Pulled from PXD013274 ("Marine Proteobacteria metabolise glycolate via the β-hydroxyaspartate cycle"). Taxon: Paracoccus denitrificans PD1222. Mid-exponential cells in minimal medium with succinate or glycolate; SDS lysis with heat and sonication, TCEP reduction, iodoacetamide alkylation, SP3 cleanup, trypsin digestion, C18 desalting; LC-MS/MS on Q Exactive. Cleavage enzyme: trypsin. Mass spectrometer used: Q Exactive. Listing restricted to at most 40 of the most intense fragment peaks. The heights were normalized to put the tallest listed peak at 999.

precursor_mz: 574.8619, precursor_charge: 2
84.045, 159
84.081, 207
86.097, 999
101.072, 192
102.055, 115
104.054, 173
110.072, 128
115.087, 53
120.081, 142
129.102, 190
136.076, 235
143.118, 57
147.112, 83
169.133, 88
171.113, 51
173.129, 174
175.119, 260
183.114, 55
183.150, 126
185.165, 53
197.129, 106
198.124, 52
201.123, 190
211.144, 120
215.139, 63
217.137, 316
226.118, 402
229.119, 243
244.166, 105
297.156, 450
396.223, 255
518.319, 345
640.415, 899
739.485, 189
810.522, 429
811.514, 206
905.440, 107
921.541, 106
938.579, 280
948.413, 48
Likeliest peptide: IPQAVPVGVIR
Match confidence: confident
PTMs: none
Error: +1.3 ppm
Intensity explained: 65%
Cleavages seen: 6 of 10
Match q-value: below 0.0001
Precursor neutral mass: 1147.709 Da
Stretches of unproven order: P6-I10
Fragment ions: y(1) +R 175.119 | y(6) 640.415 | y(7) +V 739.485 | y(8) +A 810.522 | y(9) +Q 938.579 | y(10)(2+) +P 518.319 | b(2) +IP 211.144 | a(2) 183.150 | internal AV-28 143.118 | internal VP-28 169.133 | internal AV 171.113 | internal VP 197.129 | internal PQ-28 198.124 | internal PQ 226.118 | internal PQA 297.156 | internal PQAV 396.223 | imm Q-17 84.045 | imm L/I 86.097 | imm Q 101.072